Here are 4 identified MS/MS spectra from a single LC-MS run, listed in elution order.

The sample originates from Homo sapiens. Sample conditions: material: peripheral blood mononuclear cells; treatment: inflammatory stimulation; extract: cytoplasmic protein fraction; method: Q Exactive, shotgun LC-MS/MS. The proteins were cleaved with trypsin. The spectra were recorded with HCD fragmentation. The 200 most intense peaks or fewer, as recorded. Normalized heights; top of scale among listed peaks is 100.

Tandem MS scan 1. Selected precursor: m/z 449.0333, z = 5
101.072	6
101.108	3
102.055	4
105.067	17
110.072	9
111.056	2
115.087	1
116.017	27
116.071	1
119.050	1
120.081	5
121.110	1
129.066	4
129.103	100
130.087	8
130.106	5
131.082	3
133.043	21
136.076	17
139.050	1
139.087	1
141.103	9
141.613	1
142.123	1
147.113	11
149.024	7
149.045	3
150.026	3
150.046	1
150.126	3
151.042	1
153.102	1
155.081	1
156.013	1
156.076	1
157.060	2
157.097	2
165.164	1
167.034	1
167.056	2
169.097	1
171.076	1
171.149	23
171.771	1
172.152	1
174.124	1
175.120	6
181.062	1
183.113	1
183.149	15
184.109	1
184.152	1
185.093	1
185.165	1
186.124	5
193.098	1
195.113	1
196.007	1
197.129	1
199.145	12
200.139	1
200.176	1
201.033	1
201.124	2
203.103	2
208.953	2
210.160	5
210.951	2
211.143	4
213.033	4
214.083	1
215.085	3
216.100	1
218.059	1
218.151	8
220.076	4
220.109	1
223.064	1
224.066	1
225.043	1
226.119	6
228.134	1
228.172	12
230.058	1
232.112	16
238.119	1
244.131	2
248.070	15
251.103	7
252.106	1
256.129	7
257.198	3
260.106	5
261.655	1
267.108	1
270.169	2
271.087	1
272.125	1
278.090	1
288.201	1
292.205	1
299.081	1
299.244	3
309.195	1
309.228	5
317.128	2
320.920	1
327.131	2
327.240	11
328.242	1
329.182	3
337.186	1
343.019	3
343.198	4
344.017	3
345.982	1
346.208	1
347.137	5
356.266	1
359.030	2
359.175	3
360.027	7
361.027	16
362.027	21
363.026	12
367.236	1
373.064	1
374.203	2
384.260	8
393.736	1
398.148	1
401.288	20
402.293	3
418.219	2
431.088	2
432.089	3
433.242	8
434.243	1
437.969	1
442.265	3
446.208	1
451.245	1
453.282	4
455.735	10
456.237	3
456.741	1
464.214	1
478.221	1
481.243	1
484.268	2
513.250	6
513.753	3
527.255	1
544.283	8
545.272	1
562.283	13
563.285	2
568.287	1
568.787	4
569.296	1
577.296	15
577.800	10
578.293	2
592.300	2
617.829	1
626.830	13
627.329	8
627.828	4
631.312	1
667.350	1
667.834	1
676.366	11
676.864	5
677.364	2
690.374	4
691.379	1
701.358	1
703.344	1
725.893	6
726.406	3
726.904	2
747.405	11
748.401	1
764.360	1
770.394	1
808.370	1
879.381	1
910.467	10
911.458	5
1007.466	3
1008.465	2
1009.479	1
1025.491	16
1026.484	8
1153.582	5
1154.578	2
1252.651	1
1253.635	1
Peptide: KVVGC(cam)SC(cam)VVVKDYGKESQAK
Match confidence: 0.99
Mods: carbamidomethylation on C5 and carbamidomethylation on C7
Protein: Small ribosomal subunit protein eS12 (RPS12, P25398)
Location: 102-121
Taxon: Homo sapiens
Peak annotations: 147.113 -> y1+, 218.151 -> y2+, 346.208 -> y3+, 433.242 -> y4+, 562.283 -> y5+, 690.374 -> y6+, 747.405 -> y7+, 374.203 -> y7++, 910.467 -> y8+, 455.735 -> y8++, 1025.491 -> y9+, 513.250 -> y9++, 1153.582 -> y10+, 577.296 -> y10++, 1252.651 -> y11+, 626.830 -> y11++, 418.219 -> y11+++, 676.366 -> y12++, 451.245 -> y12+++, 725.893 -> y13++, 484.268 -> y13+++, 228.172 -> b2+, 327.240 -> b3+, 384.260 -> b4+, 544.283 -> b5+, 129.103 -> y1-H2O+, 130.087 -> y1-NH3+, 200.139 -> y2-H2O+, 201.124 -> y2-NH3+, 329.182 -> y3-NH3+, 1007.466 -> y9-H2O+, 568.287 -> y10-H2O++, 568.787 -> y10-NH3++, 617.829 -> y11-H2O++, 667.350 -> y12-H2O++, 210.160 -> b2-H2O+, 211.143 -> b2-NH3+, 309.228 -> b3-H2O+, 367.236 -> b4-NH3+, 101.108 -> a1+, 200.176 -> a2+, 299.244 -> a3+, 356.266 -> a4+, 317.128 -> VGC(cam) internal, 343.198 -> VKD internal, 347.137 -> SC(cam)V internal, 359.175 -> C(cam)VV internal, 442.265 -> VVKD internal, 446.208 -> SC(cam)VV internal, 464.214 -> KDYG internal, 101.072 -> immonium Q, 102.055 -> immonium E, 133.043 -> immonium C(cam), 136.076 -> immonium Y, 130.106 -> y1-H2O+ M+1, 328.242 -> b3+ M+1, 434.243 -> y4+ M+1, 456.237 -> y8++ M+1, 456.741 -> y8++ M+2, 513.753 -> y9++ M+1, 563.285 -> y5+ M+1, 577.800 -> y10++ M+1, 627.329 -> y11++ M+1, 627.828 -> y11++ M+2, 676.864 -> y12++ M+1, 677.364 -> y12++ M+2, 691.379 -> y6+ M+1, 1008.465 -> y9-H2O+ M+1, 1154.578 -> y10+ M+1

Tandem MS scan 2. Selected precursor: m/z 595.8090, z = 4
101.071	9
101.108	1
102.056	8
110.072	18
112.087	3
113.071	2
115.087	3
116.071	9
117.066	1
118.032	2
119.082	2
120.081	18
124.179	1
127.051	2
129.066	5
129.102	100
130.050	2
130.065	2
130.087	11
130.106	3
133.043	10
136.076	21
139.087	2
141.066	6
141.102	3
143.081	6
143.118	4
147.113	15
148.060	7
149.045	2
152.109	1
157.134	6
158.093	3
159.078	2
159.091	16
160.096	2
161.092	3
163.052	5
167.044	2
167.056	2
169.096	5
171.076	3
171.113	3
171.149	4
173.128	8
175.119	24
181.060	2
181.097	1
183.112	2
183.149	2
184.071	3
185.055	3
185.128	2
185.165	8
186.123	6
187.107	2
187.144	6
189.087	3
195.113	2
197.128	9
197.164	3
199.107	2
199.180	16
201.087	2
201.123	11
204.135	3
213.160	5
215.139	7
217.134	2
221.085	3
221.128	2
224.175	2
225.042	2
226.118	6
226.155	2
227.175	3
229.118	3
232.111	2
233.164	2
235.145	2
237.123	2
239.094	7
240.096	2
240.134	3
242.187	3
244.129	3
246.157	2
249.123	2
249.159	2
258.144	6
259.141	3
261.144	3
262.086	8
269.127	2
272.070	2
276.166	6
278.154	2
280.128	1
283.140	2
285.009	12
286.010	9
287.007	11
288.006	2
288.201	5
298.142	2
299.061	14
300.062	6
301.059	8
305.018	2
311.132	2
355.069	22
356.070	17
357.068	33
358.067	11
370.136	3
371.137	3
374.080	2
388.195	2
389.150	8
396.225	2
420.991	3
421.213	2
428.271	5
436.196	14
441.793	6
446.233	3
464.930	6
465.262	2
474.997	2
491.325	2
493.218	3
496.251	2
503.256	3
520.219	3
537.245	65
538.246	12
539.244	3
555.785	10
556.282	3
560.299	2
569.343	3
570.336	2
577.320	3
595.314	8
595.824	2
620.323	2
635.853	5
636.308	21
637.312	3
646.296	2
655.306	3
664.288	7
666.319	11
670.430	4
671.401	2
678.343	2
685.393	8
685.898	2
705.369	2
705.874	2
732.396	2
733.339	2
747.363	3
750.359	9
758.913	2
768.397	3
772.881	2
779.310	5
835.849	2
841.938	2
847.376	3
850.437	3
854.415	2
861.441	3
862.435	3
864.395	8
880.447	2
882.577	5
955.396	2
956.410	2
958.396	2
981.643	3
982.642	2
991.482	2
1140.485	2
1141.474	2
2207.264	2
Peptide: KLKDGKLVVEC(cam)VM(ox)NNVTC(cam)TR
Match confidence: 0.99
Mods: carbamidomethylation on C11, oxidation on M13 and carbamidomethylation on C18
Protein: Fatty acid-binding protein 5 (FABP5, Q01469)
Location: 110-129
Taxon: Homo sapiens
Peak annotations: 175.119 -> y1+, 276.166 -> y2+, 436.196 -> y3+, 537.245 -> y4+, 269.127 -> y4++, 636.308 -> y5+, 750.359 -> y6+, 864.395 -> y7+, 242.187 -> b2+, 670.430 -> b6+, 882.577 -> b8+, 441.793 -> b8++, 981.643 -> b9+, 491.325 -> b9++, 635.853 -> b11++, 685.393 -> b12++, 758.913 -> b13++, 158.093 -> y1-NH3+, 259.141 -> y2-NH3+, 520.219 -> y4-NH3+, 733.339 -> y6-NH3+, 847.376 -> y7-NH3+, 224.175 -> b2-H2O+, 101.108 -> a1+, 371.137 -> VEC(cam)-H2O internal, 389.150 -> VEC(cam) internal, 102.056 -> immonium E, 112.087 -> immonium R-NH3, 133.043 -> immonium C(cam), 538.246 -> y4+ M+1, 637.312 -> y5+ M+1, 685.898 -> b12++ M+1, 982.642 -> b9+ M+1

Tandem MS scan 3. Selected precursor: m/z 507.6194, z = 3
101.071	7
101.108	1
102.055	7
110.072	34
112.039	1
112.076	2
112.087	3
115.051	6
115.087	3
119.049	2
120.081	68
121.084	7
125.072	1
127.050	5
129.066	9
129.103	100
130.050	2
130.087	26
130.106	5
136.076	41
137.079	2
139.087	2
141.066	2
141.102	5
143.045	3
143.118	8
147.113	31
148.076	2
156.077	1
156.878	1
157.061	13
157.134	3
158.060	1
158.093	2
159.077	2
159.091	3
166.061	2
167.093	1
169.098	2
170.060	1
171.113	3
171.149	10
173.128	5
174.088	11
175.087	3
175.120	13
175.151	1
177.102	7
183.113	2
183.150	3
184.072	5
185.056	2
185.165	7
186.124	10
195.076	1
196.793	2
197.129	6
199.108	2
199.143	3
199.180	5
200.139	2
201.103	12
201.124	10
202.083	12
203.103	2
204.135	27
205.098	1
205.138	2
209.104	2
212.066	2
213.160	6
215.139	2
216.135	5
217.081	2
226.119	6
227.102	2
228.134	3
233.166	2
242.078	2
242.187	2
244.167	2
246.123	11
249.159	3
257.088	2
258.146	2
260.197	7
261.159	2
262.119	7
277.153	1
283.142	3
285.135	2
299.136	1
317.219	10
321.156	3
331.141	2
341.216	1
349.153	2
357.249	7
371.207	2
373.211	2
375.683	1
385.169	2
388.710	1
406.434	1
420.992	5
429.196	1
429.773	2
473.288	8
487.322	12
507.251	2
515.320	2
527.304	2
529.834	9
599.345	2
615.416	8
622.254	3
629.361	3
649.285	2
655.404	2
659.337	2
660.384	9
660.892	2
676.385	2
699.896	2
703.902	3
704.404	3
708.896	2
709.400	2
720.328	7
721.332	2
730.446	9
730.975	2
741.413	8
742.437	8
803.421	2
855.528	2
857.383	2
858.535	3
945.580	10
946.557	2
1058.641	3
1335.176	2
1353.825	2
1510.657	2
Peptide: NSGGFLSKDKGLLGK
Match confidence: 0.99
Mods: none
Protein: Extended synaptotagmin-2 (ESYT2, A0FGR8)
Location: 876-890
Taxon: Homo sapiens
Peak annotations: 147.113 -> y1+, 204.135 -> y2+, 317.219 -> y3+, 487.322 -> y5+, 244.167 -> y5++, 615.416 -> y6+, 730.446 -> y7+, 858.535 -> y8+, 429.773 -> y8++, 945.580 -> y9+, 473.288 -> y9++, 1058.641 -> y10+, 529.834 -> y10++, 660.384 -> y13++, 703.902 -> y14++, 202.083 -> b2+, 129.103 -> y1-H2O+, 130.087 -> y1-NH3+, 186.124 -> y2-H2O+, 184.072 -> b2-H2O+, 185.056 -> b2-NH3+, 242.078 -> b3-NH3+, 174.088 -> a2+, 262.119 -> GGF internal, 341.216 -> GLLG internal, 349.153 -> SGGF internal, 101.108 -> immonium K, 120.081 -> immonium F, 121.084 -> immonium F M+1, 130.106 -> y1-H2O+ M+1, 205.138 -> y2+ M+1, 704.404 -> y14++ M+1

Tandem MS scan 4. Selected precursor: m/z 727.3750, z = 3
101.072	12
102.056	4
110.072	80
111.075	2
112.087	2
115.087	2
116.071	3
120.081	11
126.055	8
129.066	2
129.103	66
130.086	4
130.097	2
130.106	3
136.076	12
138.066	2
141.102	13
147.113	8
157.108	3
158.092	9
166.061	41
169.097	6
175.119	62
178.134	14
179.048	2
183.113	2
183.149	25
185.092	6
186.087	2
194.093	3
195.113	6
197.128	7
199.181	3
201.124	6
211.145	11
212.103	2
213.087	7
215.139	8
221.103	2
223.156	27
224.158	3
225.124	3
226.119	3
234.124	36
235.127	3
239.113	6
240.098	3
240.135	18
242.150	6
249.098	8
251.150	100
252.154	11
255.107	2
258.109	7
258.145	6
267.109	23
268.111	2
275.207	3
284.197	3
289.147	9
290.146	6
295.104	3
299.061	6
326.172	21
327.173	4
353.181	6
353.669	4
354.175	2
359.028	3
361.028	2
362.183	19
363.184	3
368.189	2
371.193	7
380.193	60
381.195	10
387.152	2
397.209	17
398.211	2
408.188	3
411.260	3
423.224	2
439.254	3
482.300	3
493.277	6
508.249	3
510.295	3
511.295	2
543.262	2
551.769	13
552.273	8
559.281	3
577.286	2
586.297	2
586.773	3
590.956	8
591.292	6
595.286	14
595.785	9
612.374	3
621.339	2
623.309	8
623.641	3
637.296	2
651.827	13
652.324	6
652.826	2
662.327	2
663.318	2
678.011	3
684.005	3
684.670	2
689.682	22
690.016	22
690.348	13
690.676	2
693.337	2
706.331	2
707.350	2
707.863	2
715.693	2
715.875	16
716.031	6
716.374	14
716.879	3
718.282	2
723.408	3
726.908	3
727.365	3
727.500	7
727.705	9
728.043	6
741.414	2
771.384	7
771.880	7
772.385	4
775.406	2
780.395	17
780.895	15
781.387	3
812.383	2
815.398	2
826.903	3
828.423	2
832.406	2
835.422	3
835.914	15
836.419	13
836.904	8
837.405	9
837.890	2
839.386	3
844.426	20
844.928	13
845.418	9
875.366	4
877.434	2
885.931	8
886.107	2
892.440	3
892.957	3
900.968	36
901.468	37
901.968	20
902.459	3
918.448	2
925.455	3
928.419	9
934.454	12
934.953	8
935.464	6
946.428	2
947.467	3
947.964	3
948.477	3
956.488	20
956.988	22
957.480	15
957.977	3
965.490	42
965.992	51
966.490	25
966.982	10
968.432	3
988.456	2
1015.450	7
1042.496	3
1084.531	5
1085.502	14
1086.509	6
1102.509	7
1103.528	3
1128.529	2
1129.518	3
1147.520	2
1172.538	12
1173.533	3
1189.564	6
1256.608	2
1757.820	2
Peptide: LHELQEKLSPLGEEMRDR
Match confidence: 0.99
Mods: none
Protein: Apolipoprotein A-I (APOA1, P02647)
Location: 158-175
Taxon: Homo sapiens
Peak annotations: 175.119 -> y1+, 290.146 -> y2+, 577.286 -> y4+, 289.147 -> y4++, 706.331 -> y5+, 353.669 -> y5++, 551.769 -> y9++, 1189.564 -> y10+, 595.286 -> y10++, 651.827 -> y11++, 715.875 -> y12++, 780.395 -> y13++, 844.426 -> y14++, 900.968 -> y15++, 965.490 -> y16++, 689.682 -> y17+++, 251.150 -> b2+, 380.193 -> b3+, 493.277 -> b4+, 621.339 -> b5+, 157.108 -> y1-H2O+, 158.092 -> y1-NH3+, 559.281 -> y4-H2O+, 875.366 -> y7-NH3+, 988.456 -> y8-NH3+, 1085.502 -> y9-NH3+, 1172.538 -> y10-NH3+, 586.773 -> y10-NH3++, 771.384 -> y13-H2O++, 771.880 -> y13-NH3++, 835.422 -> y14-H2O++, 835.914 -> y14-NH3++, 956.488 -> y16-H2O++, 362.183 -> b3-H2O+, 223.156 -> a2+, 183.113 -> LS-H2O internal, 183.149 -> PL-CO internal, 185.092 -> SP internal, 201.124 -> LS internal, 211.145 -> PL internal, 239.113 -> HE-CO internal, 240.098 -> QE-H2O internal, 240.135 -> EK-H2O internal, 242.150 -> LQ internal, 249.098 -> HE-H2O internal, 258.109 -> QE internal, 258.145 -> EK internal, 267.109 -> HE internal, 353.181 -> ELQ-H2O internal, 371.193 -> ELQ internal, 397.209 -> PLGE internal, 411.260 -> LSPL internal, 508.249 -> HELQ internal, 101.072 -> immonium Q, 102.056 -> immonium E, 110.072 -> immonium H, 112.087 -> immonium R-NH3, 111.075 -> immonium H M+1, 224.158 -> a2+ M+1, 252.154 -> b2+ M+1, 268.111 -> HE internal M+1, 363.184 -> b3-H2O+ M+1, 381.195 -> b3+ M+1, 398.211 -> PLGE internal M+1, 552.273 -> y9++ M+1, 595.785 -> y10++ M+1, 652.324 -> y11++ M+1, 652.826 -> y11++ M+2, 690.016 -> y17+++ M+1, 690.348 -> y17+++ M+2, 690.676 -> y17+++ M+3, 716.374 -> y12++ M+1, 716.879 -> y12++ M+2, 772.385 -> y13-NH3++ M+1, 780.895 -> y13++ M+1, 836.419 -> y14-NH3++ M+1, 844.928 -> y14++ M+1, 901.468 -> y15++ M+1, 901.968 -> y15++ M+2, 956.988 -> y16-H2O++ M+1, 965.992 -> y16++ M+1, 966.490 -> y16++ M+2, 1086.509 -> y9-NH3+ M+1, 1173.533 -> y10-NH3+ M+1